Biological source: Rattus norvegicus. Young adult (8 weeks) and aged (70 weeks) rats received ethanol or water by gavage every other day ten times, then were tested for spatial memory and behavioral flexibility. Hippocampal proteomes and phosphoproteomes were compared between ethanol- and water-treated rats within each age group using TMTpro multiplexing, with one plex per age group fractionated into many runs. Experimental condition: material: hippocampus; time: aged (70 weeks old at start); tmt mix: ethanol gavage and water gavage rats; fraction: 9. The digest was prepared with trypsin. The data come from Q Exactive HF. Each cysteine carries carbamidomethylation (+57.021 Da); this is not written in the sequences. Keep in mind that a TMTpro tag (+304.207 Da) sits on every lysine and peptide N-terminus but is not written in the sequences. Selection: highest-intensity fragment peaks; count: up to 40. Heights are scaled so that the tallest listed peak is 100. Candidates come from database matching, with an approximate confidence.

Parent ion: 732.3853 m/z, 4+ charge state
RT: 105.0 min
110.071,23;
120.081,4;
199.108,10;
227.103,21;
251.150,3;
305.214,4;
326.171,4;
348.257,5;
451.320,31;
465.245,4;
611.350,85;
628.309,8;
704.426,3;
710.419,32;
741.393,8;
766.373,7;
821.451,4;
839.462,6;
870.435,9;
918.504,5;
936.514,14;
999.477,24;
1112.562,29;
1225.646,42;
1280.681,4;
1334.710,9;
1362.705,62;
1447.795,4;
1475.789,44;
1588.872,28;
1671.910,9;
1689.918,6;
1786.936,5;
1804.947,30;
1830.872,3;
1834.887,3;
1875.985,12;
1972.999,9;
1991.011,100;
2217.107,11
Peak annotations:
ion	m/z
b(14)	1991.011
y(2)	611.350
b(8)	1362.705
b(9)	1475.789
b(7)	1225.646
y(3)	710.419
y(1)	451.320
b(12)	1804.947
b(6)	1112.562
b(10)	1588.872
b(5)	999.477
immonium H	110.071
int. PE	227.103
y(5)	936.514
b(13)	1875.985
b(16)	2217.107
int. PE-28	199.108
b(4)	870.435
b(14)-18	1972.999
b(11)-18	1671.910
a(8)	1334.710
b(2)	628.309
b(3)	741.393
b(11)	1689.918
y(4)	839.462
b(12)-18	1786.936
y(5)-18	918.504
tag ion	305.214
y(4)-18	821.451
int. PEV	326.171
b(1)	465.245
a(9)	1447.795
int. LH	251.150
Top candidate: CYLEELLHILTDADPEVCK (99%)
Modifications: only the fixed ones; Theoretical neutral mass: 2925.5113 Da; Mass error: +0.3 ppm; Matched intensity: 96%; Bond coverage: 18 of 18; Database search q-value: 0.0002; Precursor neutral mass: 2925.512 Da